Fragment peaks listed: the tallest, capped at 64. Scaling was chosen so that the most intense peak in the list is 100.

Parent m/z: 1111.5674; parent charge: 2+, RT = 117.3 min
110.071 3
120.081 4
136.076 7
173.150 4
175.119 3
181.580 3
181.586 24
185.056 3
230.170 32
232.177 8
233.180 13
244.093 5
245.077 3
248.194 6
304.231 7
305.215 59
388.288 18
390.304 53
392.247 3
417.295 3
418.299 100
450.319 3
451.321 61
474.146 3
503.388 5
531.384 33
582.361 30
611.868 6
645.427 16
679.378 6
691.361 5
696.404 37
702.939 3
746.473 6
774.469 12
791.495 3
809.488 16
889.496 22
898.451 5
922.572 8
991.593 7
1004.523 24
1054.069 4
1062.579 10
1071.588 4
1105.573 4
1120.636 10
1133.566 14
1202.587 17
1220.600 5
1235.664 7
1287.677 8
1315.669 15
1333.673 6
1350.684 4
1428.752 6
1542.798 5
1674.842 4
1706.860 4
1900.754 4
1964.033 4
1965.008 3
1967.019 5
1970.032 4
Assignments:
m/z 451.321: y1 +K(+304.21)
m/z 582.361: y2 +M
m/z 696.404: y3 +N
m/z 809.488: y4 +L
m/z 922.572: y5 +L
m/z 418.299: b1 +(+304.21)-I
m/z 531.384: b2 +I
m/z 645.427: b3 +N
m/z 774.469: b4 +E
m/z 889.496: b5 +D
m/z 1004.523: b6 +D
m/z 1133.566: b7 +E
m/z 679.378: y3-NH3
m/z 991.593: y6-H3PO4
m/z 1120.636: y7-H3PO4
m/z 1235.664: y8-H3PO4
m/z 1350.684: y9-H3PO4
m/z 1706.860: y12-H3PO4
m/z 1202.587: b8-H3PO4
m/z 1315.669: b9-H3PO4
m/z 1428.752: b10-H3PO4
m/z 1542.798: b11-H3PO4
m/z 390.304: a1
m/z 503.388: a2
m/z 746.473: a4
m/z 1105.573: a7
m/z 1062.579: p-H3PO4++
m/z 244.093: int NE
m/z 245.077: int ED
m/z 474.146: int NEDD
m/z 305.215: intact tag
ID: (+304.21)-IINEDDES(+79.97)LLNMK(+304.21) 0.99
Mods: a TMTpro tag on the N-terminus, phosphorylation on S8 and a TMTpro tag on K13 | Bonds covered: 12 of 12 | Source protein: Nucleoside transporter 2 (PF3D7_0824400, Q8IB78) | Protein positions: 20-32 | Species: Plasmodium falciparum | Observed mass: 2221.120 Da | Residues whose order the peaks leave open: none

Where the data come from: The sample derives from Plasmodium falciparum 3D7. Conditions of this sample: strain: 3D7; material: schizonts; treatment: compound 2 for 2 h then washout for 15 min; extract: phosphopeptides (SMOAC TiO2 and Fe-NTA), high pH reversed-phase fraction; tmt mix: PKG-GFP control, pkg T695A and pkg T695E lines (rapamycin treated), 3 biological x 2 technical replicates; fraction: 4. Digested with trypsin. The mass spectrometer used was Orbitrap Eclipse, with HCD as the fragmentation method.